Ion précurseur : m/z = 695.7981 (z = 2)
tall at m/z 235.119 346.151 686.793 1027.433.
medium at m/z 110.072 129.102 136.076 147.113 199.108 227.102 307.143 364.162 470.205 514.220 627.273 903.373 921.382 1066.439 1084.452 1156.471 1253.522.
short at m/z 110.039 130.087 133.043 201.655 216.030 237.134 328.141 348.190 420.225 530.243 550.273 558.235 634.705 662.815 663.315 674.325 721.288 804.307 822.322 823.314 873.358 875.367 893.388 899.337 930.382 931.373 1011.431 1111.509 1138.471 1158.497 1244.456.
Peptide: HPEPGGSC[+57.0215]VYC[+57.0215]K
Estimated confidence: firm, 99%
Close rivals: none
Modifications: carbamidomethylation on C8 and carbamidomethylation on C11
Error: +0.8 ppm
Cleavages seen: 9 of 11
Observed mass: 1389.582 Da
Stretches of unproven order: G6-C8
Explained peaks: 110.072 = imm H | 129.102 = y1-H2O | 130.087 = y1-NH3 | 133.043 = imm C(cam) | 136.076 = imm Y | 147.113 = y1 | 199.108 = int(PE-CO) | 227.102 = int(PE) | 235.119 = b2 | 307.143 = y2 | 346.151 = b3-H2O | 364.162 = b3 | 470.205 = y3 | 514.220 = y9++ | 558.235 = int(PGGSC[+57.0215]V) | 627.273 = y11++ | 686.793 = prec-H2O++ | 804.307 = b8-H2O | 822.322 = b8 | 873.358 = y7 | 893.388 = a9 | 903.373 = b9-H2O | 921.382 = b9 | 930.382 = y8 | 1027.433 = y9 | 1066.439 = b10-H2O | 1084.452 = b10 | 1138.471 = y10-H2O | 1156.471 = y10 | 1253.522 = y11

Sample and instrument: Species of origin: Homo sapiens. Protease used: trypsin. The experiment used HCD for fragmentation.